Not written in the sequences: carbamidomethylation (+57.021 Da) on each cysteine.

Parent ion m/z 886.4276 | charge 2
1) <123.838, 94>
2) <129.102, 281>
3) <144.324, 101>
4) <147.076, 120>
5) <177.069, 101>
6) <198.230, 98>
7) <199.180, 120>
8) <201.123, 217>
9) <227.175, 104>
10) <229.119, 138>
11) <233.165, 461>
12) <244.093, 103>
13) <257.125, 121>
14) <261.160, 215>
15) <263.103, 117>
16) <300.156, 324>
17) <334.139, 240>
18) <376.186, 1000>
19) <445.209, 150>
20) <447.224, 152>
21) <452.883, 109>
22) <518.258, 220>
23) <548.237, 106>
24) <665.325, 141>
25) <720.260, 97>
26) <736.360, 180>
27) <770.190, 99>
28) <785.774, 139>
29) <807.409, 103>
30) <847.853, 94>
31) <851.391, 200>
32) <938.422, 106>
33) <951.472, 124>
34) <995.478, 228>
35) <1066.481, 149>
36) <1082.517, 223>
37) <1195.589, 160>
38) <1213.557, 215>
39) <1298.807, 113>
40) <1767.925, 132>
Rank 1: FLDLAFDVDAFKDQQ, 98%
Calculated mass: 1770.8465 Da | Bonds covered: 7 of 14 | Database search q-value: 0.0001 | Protein match: 2-oxoglutarate dehydrogenase complex component E1 (OGDH, A0A671TLQ0) | Precursor neutral mass: 1770.841 Da
Interpreted peaks: 147.076 y1, 233.165 a2, 257.125 y2-H2O, 261.160 b2, 300.156 int(DLA), 334.139 int(AFD), 376.186 b3, 447.224 int(DLAF), 518.258 y4, 665.325 y5, 736.360 y6, 851.391 y7

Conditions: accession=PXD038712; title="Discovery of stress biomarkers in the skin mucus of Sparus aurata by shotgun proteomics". Sample origin: Sparus aurata. Conditions of this sample: material: skin mucus; treatment: hypoxia. The sample was digested using trypsin. The mass spectrometer used for acquisition was Q Exactive.